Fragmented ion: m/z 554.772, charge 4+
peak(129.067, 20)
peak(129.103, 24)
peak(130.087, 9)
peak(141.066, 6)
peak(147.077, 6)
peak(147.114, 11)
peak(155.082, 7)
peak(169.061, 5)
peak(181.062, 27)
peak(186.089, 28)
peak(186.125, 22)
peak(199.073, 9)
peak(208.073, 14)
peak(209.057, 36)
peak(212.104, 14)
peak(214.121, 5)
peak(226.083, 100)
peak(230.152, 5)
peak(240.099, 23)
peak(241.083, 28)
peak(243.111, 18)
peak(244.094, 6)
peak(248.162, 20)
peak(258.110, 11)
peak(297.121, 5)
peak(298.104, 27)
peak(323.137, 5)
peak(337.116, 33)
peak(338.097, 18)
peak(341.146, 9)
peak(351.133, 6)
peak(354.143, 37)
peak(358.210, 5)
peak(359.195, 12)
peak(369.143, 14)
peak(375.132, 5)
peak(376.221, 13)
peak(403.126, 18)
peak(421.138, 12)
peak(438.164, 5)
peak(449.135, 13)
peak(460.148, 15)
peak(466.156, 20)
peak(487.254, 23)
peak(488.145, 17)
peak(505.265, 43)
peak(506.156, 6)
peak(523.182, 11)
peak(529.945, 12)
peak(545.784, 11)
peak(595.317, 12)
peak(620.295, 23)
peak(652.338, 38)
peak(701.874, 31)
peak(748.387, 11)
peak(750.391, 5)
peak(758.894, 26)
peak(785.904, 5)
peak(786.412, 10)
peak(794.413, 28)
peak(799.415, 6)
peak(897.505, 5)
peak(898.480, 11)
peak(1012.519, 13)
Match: ENQEGAANVNVRGEKDEQTK
Confidence in the match: very high
Modified residues: none
Molecular formula: C88H146N30O37
Protein: Spartin (SPART, Q8N0X7)
Observed mass: 2215.059 Da
Residues the ladder does not order: E1-N2, Q3-A6, R12-E14
Peak identities:
129.07	internal GA
129.10	y1-H2O
130.09	y1-NH3
147.11	y1
186.09	internal AN
186.13	internal NV-CO
214.12	internal NV
226.08	b2-H2O
230.15	y2-H2O
240.10	internal QE-H2O
243.11	internal NQ
244.09	b2
248.16	y2
258.11	internal QE
354.14	b3-H2O
358.21	y3-H2O
359.20	y3-NH3
376.22	y3
487.25	y4-H2O
505.27	y4
529.95	y14+++
545.78	y9++
595.32	y10++
620.30	y5
652.34	y11++
701.87	y12++
748.39	y6
758.89	y13++
785.90	y14-NH3++
786.41	y14-NH3++ M+1
794.41	y14++

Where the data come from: In terms of species, the sample is from Homo sapiens. The proteins underwent trypsin digestion. Fragmentation used: HCD.